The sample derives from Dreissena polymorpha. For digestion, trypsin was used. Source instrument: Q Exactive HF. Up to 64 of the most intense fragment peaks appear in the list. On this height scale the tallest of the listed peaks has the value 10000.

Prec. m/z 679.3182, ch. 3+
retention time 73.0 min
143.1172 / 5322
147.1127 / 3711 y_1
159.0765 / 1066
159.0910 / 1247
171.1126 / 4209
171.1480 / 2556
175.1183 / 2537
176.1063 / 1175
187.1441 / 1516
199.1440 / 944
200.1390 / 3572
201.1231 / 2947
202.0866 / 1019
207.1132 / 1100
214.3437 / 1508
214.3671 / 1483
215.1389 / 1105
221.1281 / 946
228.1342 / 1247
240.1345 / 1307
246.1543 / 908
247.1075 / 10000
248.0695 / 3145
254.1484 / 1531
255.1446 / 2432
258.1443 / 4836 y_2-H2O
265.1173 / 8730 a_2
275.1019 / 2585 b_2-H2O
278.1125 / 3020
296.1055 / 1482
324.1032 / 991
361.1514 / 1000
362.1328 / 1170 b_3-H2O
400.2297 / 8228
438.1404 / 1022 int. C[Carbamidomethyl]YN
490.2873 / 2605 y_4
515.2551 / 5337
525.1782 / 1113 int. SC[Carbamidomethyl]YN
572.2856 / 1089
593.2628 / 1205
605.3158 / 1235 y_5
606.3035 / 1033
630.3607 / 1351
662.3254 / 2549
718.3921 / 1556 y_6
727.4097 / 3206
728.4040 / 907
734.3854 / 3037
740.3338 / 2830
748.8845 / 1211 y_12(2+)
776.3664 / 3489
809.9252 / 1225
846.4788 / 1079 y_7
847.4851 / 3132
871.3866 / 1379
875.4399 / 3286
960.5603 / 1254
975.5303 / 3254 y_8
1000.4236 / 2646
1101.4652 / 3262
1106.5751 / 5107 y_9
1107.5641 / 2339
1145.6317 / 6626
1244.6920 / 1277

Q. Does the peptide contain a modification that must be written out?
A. Affirmative: carbamidomethylation on C4.

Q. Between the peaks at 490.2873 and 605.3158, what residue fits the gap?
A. The spacing of 115.0285 matches aspartate (D), whose residue mass is 115.0269.

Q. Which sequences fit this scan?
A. EYSC[Carbamidomethyl]YNLMEKIDTLEK
How sure: secure

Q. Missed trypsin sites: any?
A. The chain stayed uncut after K10, which makes 1.

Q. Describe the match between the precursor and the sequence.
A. The error is +2.4 ppm relative to the theoretical m/z of 679.3166.

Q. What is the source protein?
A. Fibrinogen C-terminal domain-containing protein (DPMN_051349, A0A9D4CHP6), residues 31 to 46.

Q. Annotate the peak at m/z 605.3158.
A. Peak m/z 605.3158 -> y_5: the last 5 residues (DTLEK), charge 1+.